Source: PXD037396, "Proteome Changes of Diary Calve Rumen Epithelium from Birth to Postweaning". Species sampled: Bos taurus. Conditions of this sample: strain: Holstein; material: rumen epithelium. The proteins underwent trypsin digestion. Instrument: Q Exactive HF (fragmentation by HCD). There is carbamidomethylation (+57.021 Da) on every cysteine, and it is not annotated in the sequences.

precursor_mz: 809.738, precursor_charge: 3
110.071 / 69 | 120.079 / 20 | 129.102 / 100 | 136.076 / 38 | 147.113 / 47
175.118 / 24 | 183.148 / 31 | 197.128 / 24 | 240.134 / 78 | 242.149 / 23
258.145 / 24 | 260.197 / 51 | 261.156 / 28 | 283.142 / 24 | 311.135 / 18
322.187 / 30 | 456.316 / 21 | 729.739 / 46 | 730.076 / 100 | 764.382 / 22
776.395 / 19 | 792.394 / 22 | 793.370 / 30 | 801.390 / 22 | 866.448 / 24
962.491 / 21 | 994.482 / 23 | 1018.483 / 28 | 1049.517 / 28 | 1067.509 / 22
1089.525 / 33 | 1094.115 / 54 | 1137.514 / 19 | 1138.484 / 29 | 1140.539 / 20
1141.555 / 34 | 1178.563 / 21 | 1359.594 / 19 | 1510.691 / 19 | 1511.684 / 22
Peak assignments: no assignments
Best hit: no confident match
Precursor neutral mass: 2426.192 Da